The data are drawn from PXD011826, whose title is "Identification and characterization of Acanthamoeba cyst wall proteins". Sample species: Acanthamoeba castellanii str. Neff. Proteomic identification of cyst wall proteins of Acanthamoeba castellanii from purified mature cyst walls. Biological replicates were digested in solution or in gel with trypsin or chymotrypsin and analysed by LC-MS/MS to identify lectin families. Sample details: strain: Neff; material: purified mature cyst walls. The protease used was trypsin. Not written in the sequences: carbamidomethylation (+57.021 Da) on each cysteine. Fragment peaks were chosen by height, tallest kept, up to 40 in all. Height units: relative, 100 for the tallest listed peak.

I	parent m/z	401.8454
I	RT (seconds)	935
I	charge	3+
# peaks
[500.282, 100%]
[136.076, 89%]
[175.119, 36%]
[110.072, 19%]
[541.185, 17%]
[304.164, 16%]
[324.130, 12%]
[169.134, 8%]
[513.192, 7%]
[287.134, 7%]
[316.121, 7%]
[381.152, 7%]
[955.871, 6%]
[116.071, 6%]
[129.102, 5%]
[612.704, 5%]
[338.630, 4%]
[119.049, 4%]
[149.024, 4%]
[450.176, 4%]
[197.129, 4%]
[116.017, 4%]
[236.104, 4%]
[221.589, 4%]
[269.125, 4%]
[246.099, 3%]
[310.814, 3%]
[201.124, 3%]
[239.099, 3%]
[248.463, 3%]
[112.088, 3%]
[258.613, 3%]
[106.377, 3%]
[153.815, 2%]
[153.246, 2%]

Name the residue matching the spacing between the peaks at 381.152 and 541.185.
The spacing of 160.033 matches cysteine (C) with carbamidomethylation, whose residue mass is 160.031.

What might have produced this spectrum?
DAHGCYPVER
P(correct): 99%

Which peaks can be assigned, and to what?
y1: 175.119
y2: 304.164
y4: 500.282
b3: 324.130
b4: 381.152
b5: 541.185
y2-NH3: 287.134
a5: 513.192
internal PV-CO: 169.134
internal PV: 197.129
immonium H: 110.072
immonium R-NH3: 112.088
immonium Y: 136.076

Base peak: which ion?
m/z 500.282 represents y4, namely the last 4 residues (PVER), charge 1+.